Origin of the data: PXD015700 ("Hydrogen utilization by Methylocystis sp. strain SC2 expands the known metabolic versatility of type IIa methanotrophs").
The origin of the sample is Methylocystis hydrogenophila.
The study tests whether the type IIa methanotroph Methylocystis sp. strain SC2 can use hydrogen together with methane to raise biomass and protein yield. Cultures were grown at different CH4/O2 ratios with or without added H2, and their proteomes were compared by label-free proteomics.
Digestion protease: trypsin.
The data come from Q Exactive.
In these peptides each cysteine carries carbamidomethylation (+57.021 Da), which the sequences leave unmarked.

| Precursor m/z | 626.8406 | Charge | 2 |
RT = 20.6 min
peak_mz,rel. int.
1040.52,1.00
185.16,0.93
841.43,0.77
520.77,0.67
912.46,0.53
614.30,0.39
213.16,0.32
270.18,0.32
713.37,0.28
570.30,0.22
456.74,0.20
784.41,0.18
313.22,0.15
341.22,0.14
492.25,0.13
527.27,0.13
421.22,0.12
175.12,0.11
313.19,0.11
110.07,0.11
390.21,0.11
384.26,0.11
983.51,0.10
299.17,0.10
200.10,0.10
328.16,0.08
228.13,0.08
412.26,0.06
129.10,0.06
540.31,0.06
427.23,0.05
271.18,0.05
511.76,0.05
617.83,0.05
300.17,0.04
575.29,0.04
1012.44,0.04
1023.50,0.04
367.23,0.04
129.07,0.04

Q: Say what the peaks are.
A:
175.12  y1
390.21  y3
527.27  y4
614.30  y5
713.37  y6
784.41  y7
841.43  y8
421.22  y8++
912.46  y9
456.74  y9++
983.51  y10
492.25  y10++
1040.52  y11
520.77  y11++
570.30  y12++
213.16  b2
270.18  b3
341.22  b4
412.26  b5
540.31  b7
1023.50  y11-NH3
511.76  y11-H2O++
185.16  a2
313.22  a4
384.26  a5
617.83  prec-H2O++
129.07  internal-GA
200.10  internal-GAA
228.13  internal-VGA
299.17  internal-VGAA
110.07  immonium H

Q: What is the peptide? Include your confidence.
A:
1) LVGAAGAVSHSQR	0.99

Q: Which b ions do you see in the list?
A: b2, b3, b4, b5 and b7.